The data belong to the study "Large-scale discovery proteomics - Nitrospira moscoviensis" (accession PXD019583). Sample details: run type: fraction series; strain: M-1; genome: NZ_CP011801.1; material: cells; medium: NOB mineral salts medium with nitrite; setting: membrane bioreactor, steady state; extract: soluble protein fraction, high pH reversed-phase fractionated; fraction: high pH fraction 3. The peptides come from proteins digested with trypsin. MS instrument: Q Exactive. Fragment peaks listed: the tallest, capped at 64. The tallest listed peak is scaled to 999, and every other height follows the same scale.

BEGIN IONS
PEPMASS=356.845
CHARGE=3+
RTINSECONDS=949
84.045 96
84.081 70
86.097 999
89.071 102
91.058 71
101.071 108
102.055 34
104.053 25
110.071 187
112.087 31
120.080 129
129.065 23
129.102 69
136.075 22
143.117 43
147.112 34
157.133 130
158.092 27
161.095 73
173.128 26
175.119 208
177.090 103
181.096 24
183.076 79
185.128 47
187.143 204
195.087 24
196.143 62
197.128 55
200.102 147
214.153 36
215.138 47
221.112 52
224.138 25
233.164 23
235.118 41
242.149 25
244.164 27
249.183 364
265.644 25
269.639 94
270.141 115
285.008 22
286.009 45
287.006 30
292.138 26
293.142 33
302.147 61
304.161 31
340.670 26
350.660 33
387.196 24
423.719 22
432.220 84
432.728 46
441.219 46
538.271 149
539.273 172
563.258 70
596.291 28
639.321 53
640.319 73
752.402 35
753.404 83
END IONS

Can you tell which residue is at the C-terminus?
R (arginine).

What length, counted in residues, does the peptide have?
Length: 10 residues.

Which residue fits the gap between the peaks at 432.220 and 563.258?
Here the gap is 131.038, a match for methionine (M) with its residue mass of 131.040.

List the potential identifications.
TLPGHMGAER
Probability: 0.99

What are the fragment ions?
84.045,E-H2O immonium
86.097,L/I immonium
102.055,E immonium
104.053,M immonium
110.071,H immonium
112.087,R-NH3 immonium
158.092,y1-NH3+
175.119,y1+
187.143,a2+
197.128,b2-H2O+
215.138,b2+
292.138,PGH internal
304.161,y2+
350.660,y6++
432.220,y4+
563.258,y5+

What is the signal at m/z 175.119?
Peak m/z 175.119 -> y1+: the last residue (R), charge 1+.